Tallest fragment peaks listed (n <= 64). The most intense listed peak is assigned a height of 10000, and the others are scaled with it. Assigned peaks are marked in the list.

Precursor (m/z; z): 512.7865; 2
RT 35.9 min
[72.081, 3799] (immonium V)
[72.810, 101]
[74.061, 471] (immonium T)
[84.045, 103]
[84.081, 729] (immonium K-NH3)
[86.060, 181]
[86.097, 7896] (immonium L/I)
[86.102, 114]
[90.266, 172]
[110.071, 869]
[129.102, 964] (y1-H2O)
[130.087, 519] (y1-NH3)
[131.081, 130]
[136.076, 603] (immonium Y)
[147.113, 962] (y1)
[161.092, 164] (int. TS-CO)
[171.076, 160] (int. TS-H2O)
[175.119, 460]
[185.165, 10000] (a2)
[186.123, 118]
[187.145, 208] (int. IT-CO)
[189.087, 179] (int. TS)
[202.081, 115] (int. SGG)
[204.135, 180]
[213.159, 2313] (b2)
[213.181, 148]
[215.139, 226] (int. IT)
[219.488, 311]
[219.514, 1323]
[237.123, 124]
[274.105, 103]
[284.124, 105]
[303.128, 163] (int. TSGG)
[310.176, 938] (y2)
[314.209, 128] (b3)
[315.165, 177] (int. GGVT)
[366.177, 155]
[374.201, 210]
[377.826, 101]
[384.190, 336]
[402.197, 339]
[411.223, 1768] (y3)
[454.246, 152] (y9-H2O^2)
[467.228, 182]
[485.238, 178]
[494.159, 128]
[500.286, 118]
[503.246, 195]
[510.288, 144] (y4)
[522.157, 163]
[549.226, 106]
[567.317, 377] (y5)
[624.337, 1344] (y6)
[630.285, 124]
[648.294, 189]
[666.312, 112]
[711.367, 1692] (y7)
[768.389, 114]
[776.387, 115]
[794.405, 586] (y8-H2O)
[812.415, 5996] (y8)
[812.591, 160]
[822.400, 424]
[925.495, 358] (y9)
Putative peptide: VITSGGVTYK (prob. 99%)
Mods: none; Chemical formula: C46H77N11O15; Mass error: -1.6 ppm; Explained intensity: 84%

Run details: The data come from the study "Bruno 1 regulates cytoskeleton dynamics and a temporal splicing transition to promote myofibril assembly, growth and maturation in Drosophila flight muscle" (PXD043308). Sample species: Drosophila melanogaster. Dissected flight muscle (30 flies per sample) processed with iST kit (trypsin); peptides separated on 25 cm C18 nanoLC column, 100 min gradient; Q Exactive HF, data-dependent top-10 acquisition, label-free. Conditions of this sample: material: flight muscle. The protein sample was treated with trypsin for digestion. Which instrument and fragmentation? Q Exactive HF and HCD.